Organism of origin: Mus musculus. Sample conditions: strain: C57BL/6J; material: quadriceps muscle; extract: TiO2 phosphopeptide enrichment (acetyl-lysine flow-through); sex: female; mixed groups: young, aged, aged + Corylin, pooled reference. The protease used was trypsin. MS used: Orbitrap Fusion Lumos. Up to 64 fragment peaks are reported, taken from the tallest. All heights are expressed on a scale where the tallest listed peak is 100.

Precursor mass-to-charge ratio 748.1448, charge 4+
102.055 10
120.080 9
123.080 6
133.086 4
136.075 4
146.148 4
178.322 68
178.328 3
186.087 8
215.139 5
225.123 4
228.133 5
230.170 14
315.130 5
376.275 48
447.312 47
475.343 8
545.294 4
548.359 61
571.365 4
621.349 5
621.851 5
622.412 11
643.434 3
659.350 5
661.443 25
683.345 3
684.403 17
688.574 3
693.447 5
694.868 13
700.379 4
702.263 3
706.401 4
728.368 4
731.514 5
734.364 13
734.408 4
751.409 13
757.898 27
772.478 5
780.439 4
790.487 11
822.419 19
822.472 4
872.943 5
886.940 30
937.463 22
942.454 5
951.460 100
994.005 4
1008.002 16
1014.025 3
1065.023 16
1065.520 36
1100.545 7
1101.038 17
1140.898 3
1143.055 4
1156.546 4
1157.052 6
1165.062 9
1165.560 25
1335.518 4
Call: [+229.1629]-IK[+100.0160]ELTERAEDEEEINAELTAK[+229.1629]
Match confidence: 80%
Not ruled out: something else [20%]
Neutral mass: 2988.550 Da
Fragment assignments:
102.055 10 imm(E)
120.080 9 unassigned
123.080 6 unassigned
133.086 4 unassigned
136.075 4 unassigned
146.148 4 unassigned
178.322 68 unassigned
178.328 3 unassigned
186.087 8 NA internal
215.139 5 LT internal
225.123 4 unassigned
228.133 5 IN internal
230.170 14 cleaved tag
315.130 5 NAE internal
376.275 48 y1
447.312 47 y2
475.343 8 unassigned
545.294 4 unassigned
548.359 61 y3
571.365 4 b2
621.349 5 unassigned
621.851 5 unassigned
622.412 11 unassigned
643.434 3 y4-H2O
659.350 5 unassigned
661.443 25 y4
683.345 3 unassigned
684.403 17 unassigned
688.574 3 unassigned
693.447 5 unassigned
694.868 13 unassigned
700.379 4 b9(2+)
702.263 3 unassigned
706.401 4 unassigned
728.368 4 unassigned
731.514 5 unassigned
734.364 13 unassigned
734.408 4 unassigned
751.409 13 unassigned
757.898 27 b10(2+)
772.478 5 y5-H2O
780.439 4 unassigned
790.487 11 y5
822.419 19 b11(2+)
822.472 4 unassigned
872.943 5 unassigned
886.940 30 b12(2+)
937.463 22 unassigned
942.454 5 b13-H2O(2+)
951.460 100 b13(2+)
994.005 4 unassigned
1008.002 16 b14(2+)
1014.025 3 unassigned
1065.023 16 b15(2+)
1065.520 36 b15(2+) iso1
1100.545 7 b16(2+)
1101.038 17 b16(2+) iso1
1140.898 3 unassigned
1143.055 4 unassigned
1156.546 4 b17-NH3(2+)
1157.052 6 b17-NH3(2+) iso1
1165.062 9 b17(2+)
1165.560 25 unassigned
1335.518 4 unassigned